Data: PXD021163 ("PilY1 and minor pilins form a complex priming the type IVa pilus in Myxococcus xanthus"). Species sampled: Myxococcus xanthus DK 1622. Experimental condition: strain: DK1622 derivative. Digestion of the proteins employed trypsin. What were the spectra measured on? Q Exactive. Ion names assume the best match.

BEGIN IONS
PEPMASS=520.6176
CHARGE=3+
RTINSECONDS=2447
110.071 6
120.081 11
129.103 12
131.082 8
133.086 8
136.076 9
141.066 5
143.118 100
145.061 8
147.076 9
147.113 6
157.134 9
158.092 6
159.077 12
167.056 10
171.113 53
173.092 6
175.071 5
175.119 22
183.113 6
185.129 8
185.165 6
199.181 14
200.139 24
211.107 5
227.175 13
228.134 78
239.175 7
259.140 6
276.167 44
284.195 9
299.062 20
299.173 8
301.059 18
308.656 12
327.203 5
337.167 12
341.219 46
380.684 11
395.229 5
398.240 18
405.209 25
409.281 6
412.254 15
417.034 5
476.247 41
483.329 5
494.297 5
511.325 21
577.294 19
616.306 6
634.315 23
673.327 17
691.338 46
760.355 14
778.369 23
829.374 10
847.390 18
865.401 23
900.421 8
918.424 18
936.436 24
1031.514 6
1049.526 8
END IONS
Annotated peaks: 131.082 (internal AS-CO); 141.066 (internal AS-H2O); 143.118 (a_2); 145.061 (internal SG); 147.076 (internal SS-CO); 157.134 (internal LA-CO); 158.092 (y_1-NH3); 159.077 (internal AS); 171.113 (b_2); 173.092 (internal TA); 175.071 (internal SS); 175.119 (y_1); 185.129 (internal LA); 199.181 (internal LL-CO); 200.139 (internal IN-CO); 227.175 (internal LL); 228.134 (internal IN); 259.140 (y_2-NH3); 276.167 (y_2); 284.195 (b_3); 308.656 (y_6-H2O++); 327.203 (internal VIN); 337.167 (y_7-H2O++); 341.219 (internal INL); 380.684 (y_8-H2O++); 398.240 (b_4); 405.209 (y_3); 412.254 (internal NLLA); 476.247 (y_4); 483.329 (a_5); 494.297 (b_5-NH3); 511.325 (b_5); 577.294 (y_5); 616.306 (y_6-H2O); 634.315 (y_6); 673.327 (y_7-H2O); 691.338 (y_7); 760.355 (y_8-H2O); 778.369 (y_8); 847.390 (y_9-H2O); 865.401 (y_9); 918.424 (y_10-H2O); 936.436 (y_10); 1031.514 (y_11-H2O); 1049.526 (y_11)
Peptide candidates: {"AVINLLASSGGTAETR": 0.99}
Modifications: none
Molecular formula: C65H114N20O24
Theoretical neutral mass: 1558.8315 Da
Mass error: -0.3 ppm
Intensity explained: 84%
Protein: Lipoprotein (MXAN_0962, Q1DDQ0)
Species: Myxococcus xanthus
Order not shown by the fragments: A1-V2